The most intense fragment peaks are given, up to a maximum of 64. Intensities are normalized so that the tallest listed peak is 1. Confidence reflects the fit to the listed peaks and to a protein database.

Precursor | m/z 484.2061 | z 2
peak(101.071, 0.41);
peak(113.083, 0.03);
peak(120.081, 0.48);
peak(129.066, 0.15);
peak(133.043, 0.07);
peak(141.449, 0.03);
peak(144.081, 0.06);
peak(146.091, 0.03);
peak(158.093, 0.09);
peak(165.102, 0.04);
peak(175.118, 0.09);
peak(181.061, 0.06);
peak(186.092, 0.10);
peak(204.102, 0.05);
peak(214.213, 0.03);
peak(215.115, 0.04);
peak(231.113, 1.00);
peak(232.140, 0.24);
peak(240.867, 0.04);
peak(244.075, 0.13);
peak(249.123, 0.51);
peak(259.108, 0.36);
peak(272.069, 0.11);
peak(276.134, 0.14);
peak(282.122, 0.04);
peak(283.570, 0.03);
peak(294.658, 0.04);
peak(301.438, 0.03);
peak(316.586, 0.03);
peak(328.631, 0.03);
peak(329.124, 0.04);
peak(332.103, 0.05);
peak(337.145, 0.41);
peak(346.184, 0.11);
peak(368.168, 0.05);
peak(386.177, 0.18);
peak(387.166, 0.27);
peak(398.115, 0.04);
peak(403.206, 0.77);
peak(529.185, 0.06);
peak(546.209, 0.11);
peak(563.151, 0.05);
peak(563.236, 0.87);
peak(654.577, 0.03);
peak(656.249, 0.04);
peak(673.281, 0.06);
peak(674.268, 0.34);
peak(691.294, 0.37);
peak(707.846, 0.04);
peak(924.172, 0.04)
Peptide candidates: {"EFQC[+57.0215]GNGR": 0.99}
Error: -0.1 ppm
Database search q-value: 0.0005
Observed mass: 966.398 Da
Order taken from the database: E1-F2
Fragment matches: y_1 175.12 | y_2 232.14 | y_3 346.18 | y_4 403.21 | y_5 563.24 | y_5++ 282.12 | y_6 691.29 | y_1-NH3 158.09 | y_2-NH3 215.12 | y_4-NH3 386.18 | y_5-NH3 546.21 | y_6-NH3 674.27 | b_2-H2O 259.11 | b_3-H2O 387.17 | a_2 249.12 | internal FQ 276.13 | internal C[+57.0215]GN 332.10 | imm Q 101.07 | imm F 120.08 | imm C(cam) 133.04

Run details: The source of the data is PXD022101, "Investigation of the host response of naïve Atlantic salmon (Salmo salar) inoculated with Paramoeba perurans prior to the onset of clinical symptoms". The sample was sourced from Salmo salar. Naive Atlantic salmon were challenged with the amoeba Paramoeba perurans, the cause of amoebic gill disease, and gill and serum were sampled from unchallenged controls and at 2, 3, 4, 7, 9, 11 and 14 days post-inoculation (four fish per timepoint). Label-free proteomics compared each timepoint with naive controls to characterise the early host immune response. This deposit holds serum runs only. Protease used: trypsin. Instrument: Q Exactive, HCD.